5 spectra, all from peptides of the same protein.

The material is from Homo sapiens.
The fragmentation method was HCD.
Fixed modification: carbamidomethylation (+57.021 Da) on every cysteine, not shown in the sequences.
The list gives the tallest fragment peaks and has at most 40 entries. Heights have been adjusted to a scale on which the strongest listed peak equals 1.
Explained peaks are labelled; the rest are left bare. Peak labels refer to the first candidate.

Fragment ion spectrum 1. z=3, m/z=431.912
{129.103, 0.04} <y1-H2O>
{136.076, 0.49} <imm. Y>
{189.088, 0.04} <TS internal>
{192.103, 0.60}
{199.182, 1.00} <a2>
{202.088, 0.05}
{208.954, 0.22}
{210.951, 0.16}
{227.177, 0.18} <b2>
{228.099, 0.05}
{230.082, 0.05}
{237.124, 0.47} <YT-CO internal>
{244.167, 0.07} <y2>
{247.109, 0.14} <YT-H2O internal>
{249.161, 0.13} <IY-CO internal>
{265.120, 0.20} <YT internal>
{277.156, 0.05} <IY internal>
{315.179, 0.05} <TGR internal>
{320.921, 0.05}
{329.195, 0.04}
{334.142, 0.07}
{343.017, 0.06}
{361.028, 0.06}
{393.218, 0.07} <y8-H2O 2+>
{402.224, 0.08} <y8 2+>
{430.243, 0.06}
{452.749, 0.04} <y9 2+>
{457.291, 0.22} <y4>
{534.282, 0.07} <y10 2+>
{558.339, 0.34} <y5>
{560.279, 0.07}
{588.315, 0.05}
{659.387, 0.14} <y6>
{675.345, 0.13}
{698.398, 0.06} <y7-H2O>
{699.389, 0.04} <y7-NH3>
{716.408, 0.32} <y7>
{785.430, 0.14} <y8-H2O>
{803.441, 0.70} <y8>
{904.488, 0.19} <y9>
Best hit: IIYTSGTTGRPK
Probability: 0.99

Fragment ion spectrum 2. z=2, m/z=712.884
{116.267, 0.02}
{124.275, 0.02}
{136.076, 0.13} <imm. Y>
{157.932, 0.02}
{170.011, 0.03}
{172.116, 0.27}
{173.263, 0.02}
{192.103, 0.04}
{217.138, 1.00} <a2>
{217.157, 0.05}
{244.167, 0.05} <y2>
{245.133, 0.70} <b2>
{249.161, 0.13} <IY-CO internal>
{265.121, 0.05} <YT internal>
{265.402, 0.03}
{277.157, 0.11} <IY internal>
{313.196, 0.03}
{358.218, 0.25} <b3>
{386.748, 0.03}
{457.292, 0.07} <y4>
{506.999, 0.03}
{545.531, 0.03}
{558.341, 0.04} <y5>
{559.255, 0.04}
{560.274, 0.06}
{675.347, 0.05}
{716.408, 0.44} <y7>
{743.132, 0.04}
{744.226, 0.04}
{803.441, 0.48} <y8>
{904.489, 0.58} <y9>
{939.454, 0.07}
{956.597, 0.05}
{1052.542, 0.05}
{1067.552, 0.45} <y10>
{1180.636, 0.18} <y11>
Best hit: MIIYTSGTTGRPK
Probability: 0.99

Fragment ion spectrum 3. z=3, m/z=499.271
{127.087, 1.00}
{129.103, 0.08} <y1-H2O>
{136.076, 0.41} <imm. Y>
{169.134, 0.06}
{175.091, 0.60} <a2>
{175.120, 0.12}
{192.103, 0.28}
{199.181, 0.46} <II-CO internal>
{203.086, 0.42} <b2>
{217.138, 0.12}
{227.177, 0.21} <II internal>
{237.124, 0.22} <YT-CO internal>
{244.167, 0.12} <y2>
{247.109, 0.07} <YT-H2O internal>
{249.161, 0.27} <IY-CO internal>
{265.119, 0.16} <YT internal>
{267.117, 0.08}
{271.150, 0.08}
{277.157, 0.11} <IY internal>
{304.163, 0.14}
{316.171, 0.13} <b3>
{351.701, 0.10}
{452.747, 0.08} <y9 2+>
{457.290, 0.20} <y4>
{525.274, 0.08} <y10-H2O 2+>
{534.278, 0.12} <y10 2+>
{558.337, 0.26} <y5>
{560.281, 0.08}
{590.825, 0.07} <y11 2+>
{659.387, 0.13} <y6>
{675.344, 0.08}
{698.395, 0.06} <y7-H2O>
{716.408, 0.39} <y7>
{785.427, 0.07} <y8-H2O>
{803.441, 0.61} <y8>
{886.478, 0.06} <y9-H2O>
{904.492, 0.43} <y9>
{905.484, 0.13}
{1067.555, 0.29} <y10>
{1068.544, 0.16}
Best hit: AMIIYTSGTTGRPK
Probability: 0.99

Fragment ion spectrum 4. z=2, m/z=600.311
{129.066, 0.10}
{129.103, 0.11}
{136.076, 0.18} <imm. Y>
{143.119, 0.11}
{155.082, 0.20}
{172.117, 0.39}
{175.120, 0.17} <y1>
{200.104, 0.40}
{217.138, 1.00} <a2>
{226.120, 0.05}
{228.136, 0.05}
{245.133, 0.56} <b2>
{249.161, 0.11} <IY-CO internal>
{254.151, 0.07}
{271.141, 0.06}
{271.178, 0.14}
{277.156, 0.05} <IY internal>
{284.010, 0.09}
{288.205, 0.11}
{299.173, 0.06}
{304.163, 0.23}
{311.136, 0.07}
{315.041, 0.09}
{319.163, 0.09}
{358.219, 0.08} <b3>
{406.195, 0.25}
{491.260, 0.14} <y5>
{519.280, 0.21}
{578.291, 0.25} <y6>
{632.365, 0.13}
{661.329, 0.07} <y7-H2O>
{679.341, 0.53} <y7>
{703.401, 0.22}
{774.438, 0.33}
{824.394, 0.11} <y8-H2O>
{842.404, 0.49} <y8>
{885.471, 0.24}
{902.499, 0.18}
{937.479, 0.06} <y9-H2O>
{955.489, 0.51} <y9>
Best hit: MIIYTSGTTGR
Probability: 0.99

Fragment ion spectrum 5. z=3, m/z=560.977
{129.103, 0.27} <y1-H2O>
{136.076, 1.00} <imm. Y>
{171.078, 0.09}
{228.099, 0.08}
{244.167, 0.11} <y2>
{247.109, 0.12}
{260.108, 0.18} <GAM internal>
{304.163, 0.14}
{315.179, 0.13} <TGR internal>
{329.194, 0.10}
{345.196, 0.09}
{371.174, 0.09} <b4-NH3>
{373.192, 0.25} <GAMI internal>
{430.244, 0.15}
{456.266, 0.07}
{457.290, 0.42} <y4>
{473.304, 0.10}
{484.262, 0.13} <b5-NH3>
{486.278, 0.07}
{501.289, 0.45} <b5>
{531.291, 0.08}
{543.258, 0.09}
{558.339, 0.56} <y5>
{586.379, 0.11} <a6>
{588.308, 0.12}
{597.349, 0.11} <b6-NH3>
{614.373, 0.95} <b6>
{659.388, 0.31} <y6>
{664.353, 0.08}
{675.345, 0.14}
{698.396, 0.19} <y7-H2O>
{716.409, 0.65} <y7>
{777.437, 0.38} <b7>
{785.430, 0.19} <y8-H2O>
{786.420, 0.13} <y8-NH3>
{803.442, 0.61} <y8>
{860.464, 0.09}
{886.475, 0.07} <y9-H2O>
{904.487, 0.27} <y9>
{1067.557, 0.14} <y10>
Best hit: KGAMIIYTSGTTGRPK
Probability: 0.99

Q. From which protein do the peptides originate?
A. Malonate--CoA ligase ACSF3, mitochondrial (ACSF3, Q4G176).

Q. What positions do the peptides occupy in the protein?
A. KGAMIIYTSGTTGRPK (195-210), AMIIYTSGTTGRPK (197-210), MIIYTSGTTGR (198-208), MIIYTSGTTGRPK (198-210), IIYTSGTTGRPK (199-210).

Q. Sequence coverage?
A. 3% of the sequence (16 out of 576 residues).